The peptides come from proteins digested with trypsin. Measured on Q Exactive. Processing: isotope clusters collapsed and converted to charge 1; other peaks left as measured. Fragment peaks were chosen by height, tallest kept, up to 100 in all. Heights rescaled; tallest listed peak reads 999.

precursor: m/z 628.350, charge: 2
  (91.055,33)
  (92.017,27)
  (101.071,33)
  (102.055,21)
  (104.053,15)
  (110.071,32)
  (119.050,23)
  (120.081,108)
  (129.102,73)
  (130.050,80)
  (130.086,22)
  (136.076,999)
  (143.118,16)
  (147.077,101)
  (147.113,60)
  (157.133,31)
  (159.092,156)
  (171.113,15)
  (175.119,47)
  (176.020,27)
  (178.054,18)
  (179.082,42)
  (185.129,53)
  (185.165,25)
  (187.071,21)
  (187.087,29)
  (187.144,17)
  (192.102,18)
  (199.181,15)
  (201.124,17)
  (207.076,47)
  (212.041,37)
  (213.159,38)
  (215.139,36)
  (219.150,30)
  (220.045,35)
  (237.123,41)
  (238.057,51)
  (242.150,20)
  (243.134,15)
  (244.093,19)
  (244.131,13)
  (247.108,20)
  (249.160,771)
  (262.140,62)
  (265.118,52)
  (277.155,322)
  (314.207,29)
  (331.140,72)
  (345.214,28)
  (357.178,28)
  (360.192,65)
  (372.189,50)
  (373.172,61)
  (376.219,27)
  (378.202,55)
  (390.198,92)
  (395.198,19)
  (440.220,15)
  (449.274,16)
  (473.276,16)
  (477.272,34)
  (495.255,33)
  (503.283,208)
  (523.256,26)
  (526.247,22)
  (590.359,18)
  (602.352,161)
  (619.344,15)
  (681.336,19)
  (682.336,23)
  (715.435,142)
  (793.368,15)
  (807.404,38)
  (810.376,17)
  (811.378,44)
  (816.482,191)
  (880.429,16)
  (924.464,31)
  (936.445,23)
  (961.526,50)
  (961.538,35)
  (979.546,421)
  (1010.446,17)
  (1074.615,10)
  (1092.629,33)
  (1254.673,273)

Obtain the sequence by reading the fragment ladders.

Precursor m/z 628.350 at 2+ works out to 1254.685 Da neutral mass.

Series: y; read from: C-terminus; start: water plus a proton (19.018):
y1 147.113: +128.095 = K
y2 262.140: +115.027 = D
y3 390.198: +128.058 = Q
y4 503.283: +113.085 = L/I
y5 602.352: +99.069 = V
y6 715.435: +113.083 = L/I
y7 816.482: +101.047 = T
y8 979.546: +163.064 = Y
y9 1092.629: +113.083 = L/I
Remaining mass between the last y ion and MH+: 163.06 = Y

b ions read from the N-terminal end; the starting point is a proton (1.007):
b2 277.155: +276.148 = a gap that could be L/I + Y
b3 440.220: +163.065 = Y

The matched peptide is YLYTLVIQDK, calculated mass 1254.686 Da. Caveat: nothing in these steps tells L from I.

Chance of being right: 99%
Interpreted peaks:
101.071 imm Q
129.102 y(1)-H2O
130.086 y(1)-NH3
136.076 imm Y
147.113 y(1)
185.165 int(LV-CO)
187.144 int(TL-CO)
213.159 int(LV)
215.139 int(TL)
237.123 int(YT-CO)
242.150 int(IQ)
244.093 int(QD)
244.131 y(2)-H2O
247.108 int(YT-H2O)
249.160 a(2)
262.140 y(2)
265.118 int(YT)
277.155 b(2)
314.207 int(TLV)
357.178 int(IQD)
360.192 int(LYT-H2O)
372.189 y(3)-H2O
373.172 y(3)-NH3
378.202 int(LYT)
390.198 y(3)
440.220 b(3)
477.272 int(YTLV)
503.283 y(4)
523.256 b(4)-H2O
602.352 y(5)
619.344 prec-H2O 2+
715.435 y(6)
816.482 y(7)
961.538 y(8)-H2O
979.546 y(8)
1074.615 y(9)-H2O
1092.629 y(9)